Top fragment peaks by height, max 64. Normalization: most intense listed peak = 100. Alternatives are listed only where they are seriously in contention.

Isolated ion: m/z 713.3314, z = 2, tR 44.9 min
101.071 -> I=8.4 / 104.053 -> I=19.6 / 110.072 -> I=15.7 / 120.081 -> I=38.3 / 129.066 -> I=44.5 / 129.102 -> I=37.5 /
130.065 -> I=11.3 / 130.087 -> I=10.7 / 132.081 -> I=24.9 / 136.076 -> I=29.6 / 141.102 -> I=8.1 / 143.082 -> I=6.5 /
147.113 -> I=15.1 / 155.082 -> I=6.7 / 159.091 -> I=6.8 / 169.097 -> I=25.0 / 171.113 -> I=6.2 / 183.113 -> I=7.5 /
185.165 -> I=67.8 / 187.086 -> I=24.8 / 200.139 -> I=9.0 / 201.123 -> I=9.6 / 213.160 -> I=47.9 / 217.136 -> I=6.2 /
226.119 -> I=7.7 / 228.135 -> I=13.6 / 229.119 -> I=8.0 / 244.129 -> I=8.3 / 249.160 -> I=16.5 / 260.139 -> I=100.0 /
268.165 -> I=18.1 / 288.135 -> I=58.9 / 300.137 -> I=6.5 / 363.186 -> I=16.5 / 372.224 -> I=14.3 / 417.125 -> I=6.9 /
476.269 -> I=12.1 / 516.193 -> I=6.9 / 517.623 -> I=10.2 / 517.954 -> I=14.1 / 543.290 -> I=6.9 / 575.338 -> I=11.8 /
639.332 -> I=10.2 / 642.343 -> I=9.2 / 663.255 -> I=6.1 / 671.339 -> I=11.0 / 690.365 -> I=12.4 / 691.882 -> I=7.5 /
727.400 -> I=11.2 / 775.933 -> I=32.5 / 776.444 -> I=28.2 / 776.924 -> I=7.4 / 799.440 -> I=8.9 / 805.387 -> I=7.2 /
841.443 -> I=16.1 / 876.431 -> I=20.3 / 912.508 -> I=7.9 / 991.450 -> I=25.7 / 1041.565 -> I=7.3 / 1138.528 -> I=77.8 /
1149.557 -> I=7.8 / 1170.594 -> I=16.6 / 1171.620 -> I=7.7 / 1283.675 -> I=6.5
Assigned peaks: F immonium at 120.081; y1-H2O at 129.102; y1-NH3 at 130.087; y1 at 147.113; W immonium at 159.091; y2-H2O at 244.129; a2 at 260.139; b2 at 288.135; y3 at 363.186; int DADD at 417.125; y4 at 476.269; y5 at 575.338; y6 at 690.365; y7 at 805.387; y8 at 876.431; y9 at 991.450; y10 at 1138.528
What it could be:
  TWFDADDVLTDK | 99%
Cleavages seen: 9 of 11
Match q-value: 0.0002
From protein: DNA-directed RNA polymerase subunit beta' (rpoC, B0MHE6)
Residues: 689-700
Organism: Anaerostipes caccae
Precursor neutral mass: 1424.648 Da
Residues the ladder does not order: T1-W2, T10-D11

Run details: The study covers Anaerostipes caccae and Pseudoramibacter alactolyticus. The sample: material: cells; time: mid-exponential phase. The protease here was trypsin. Which instrument and fragmentation? Q Exactive and HCD.